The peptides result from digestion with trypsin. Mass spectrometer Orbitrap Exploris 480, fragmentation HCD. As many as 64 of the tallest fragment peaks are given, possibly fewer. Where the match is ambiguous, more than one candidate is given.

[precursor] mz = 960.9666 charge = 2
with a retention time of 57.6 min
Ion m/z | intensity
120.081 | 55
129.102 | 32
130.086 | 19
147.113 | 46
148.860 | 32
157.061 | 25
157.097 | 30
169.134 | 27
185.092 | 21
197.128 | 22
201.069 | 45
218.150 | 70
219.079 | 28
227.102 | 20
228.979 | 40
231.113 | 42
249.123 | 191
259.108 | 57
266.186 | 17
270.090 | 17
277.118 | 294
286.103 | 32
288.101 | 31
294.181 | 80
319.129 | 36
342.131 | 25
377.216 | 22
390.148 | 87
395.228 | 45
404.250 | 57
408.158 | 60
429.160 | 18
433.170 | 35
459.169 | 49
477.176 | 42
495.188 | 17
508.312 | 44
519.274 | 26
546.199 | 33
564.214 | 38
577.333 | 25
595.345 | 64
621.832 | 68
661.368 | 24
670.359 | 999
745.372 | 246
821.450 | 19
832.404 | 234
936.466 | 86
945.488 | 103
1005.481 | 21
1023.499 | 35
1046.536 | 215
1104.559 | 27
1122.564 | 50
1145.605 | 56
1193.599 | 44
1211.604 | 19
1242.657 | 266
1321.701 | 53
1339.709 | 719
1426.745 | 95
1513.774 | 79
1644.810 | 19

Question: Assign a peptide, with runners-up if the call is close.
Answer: EFMSSPPVTLSPEDSVAK 99%

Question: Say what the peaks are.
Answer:
670.359	y13++
1339.709	y13+
277.118	b2+
1242.657	y12+
745.372	y7+
832.404	y8+
1046.536	y10+
249.123	a2+
945.488	y9+
1426.745	y14+
390.148	b3-H2O+
294.181	int(PPV)
1513.774	y15+
218.150	y2+
621.832	y12++
595.345	int(PPVTLS)
408.158	b3+
259.108	b2-H2O+
404.250	y4+
1145.605	y11+
120.081	immonium F
1321.701	y13-H2O+
147.113	y1+
201.069	int(MS-H2O)
395.228	int(PPVT)
508.312	int(PPVTL)
477.176	b4-H2O+
564.214	b5-H2O+
129.102	y1-H2O+
157.097	int(SP-CO)
219.079	int(MS)
169.134	int(PV-CO)
519.274	y5+
342.131	int(PED)
197.128	int(PV)
185.092	int(SP)
227.102	int(PE)
130.086	y1-NH3+
1644.810	y16+
429.160	int(SPED)
495.188	b4+

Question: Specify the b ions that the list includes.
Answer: b2, b3 and b4.

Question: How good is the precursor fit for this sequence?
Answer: Computed m/z 960.9666, giving 0.0 ppm error.

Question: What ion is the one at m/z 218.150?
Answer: You are looking at y2+ at m/z 218.150, which corresponds to the last 2 residues (AK), charge 1+.

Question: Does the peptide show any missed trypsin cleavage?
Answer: None.